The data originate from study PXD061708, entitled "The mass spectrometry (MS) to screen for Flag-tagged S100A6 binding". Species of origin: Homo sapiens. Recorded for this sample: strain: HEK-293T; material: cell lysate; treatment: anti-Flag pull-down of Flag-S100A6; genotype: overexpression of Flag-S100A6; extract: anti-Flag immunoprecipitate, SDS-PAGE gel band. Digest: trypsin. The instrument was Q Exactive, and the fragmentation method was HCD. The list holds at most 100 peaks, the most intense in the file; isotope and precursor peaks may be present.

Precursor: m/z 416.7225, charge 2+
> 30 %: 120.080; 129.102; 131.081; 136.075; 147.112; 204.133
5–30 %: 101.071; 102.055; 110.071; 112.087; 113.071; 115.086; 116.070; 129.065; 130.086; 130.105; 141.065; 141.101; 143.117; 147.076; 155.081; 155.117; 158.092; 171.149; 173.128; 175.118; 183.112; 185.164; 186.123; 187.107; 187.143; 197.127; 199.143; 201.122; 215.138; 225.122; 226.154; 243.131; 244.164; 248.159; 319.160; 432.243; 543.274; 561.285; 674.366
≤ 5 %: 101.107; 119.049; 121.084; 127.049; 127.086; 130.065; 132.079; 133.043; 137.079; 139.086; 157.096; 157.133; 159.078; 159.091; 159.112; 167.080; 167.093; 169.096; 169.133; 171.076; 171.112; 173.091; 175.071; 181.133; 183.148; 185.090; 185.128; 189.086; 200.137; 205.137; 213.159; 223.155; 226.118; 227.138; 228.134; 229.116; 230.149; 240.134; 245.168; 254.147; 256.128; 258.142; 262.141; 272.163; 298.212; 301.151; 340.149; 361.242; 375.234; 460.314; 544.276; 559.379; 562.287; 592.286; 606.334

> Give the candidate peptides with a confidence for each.
(cam)-TIELDGK - probable

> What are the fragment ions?
y1 (147.112) | y2 (204.133) | y3 (319.160) | y4 (432.243) | y5 (561.285) | y6 (674.366) | b1 (159.078) | y1-H2O (129.102) | y1-NH3 (130.086) | y2-H2O (186.123) | y2-NH3 (187.107) | y3-H2O (301.151) | y5-H2O (543.274) | b2-H2O (254.147) | a1 (131.081) | a2 (244.164) | immonium K (101.107) | immonium E (102.055) | y1-H2O M+1 (130.105) | y2 M+1 (205.137) | a2 M+1 (245.168) | y5-H2O M+1 (544.276) | y5 M+1 (562.287)

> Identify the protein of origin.
Ras-related protein Rab-8A (RAB8A, P61006), residues 49 to 55 (other genes whose proteins hold it: 4).

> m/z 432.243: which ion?
The signal at m/z 432.243 is annotated y4: the last 4 residues (LDGK), charge 1+.

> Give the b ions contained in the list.
b1.